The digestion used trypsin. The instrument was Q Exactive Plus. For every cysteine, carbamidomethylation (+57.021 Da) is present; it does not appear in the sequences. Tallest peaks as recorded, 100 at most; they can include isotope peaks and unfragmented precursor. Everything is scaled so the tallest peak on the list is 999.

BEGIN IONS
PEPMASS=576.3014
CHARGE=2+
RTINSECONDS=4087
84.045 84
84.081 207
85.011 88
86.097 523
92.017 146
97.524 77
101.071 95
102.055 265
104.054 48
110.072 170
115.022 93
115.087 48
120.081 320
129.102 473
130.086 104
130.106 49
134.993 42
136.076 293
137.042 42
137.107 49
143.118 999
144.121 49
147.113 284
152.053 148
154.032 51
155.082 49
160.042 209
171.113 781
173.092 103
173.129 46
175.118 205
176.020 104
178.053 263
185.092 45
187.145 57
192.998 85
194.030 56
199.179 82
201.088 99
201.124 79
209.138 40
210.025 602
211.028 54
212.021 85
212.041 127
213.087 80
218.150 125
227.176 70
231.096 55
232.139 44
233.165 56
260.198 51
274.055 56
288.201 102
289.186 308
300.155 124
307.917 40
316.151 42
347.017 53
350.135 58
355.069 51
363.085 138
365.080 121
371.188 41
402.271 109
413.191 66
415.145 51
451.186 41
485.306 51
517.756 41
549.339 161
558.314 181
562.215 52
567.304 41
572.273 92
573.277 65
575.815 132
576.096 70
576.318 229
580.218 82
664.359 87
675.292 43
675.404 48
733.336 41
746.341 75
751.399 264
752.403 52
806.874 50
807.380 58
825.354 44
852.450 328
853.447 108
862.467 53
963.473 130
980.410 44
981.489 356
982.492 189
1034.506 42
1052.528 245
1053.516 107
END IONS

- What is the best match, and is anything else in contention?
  {"VAETSDFIAAK": "99%"}

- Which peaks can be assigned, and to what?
  m/z 143.118: a2
m/z 171.113: b2
m/z 86.097: Imm-L/I
m/z 129.102: y1-H2O
m/z 981.489: y9
m/z 852.450: y8
m/z 120.081: Imm-F
m/z 289.186: y3
m/z 147.113: y1
m/z 102.055: Imm-E
m/z 751.399: y7
m/z 1052.528: y10
m/z 84.081: Imm-K-NH3
m/z 982.492: y9 13C
m/z 549.339: y5
m/z 963.473: y9-H2O
m/z 218.150: y2
m/z 300.155: b3
m/z 402.271: y4
m/z 853.447: y8 13C
m/z 130.086: y1-NH3
m/z 173.092: int AE-CO
m/z 201.088: int AE
m/z 84.045: Imm-E-H2O
m/z 213.087: int ET-H2O
m/z 201.124: y2-NH3
m/z 350.135: int SDF
m/z 231.096: int ET
m/z 752.403: y7 13C
m/z 144.121: a2 13C
m/z 130.106: y1-H2O 13C
m/z 1034.506: y10-H2O
m/z 517.756: y10-H2O++
m/z 451.186: int TSDF

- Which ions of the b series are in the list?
  b2 and b3.

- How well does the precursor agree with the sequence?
  That is an error of +1.1 ppm, since the calculated m/z is 576.3008.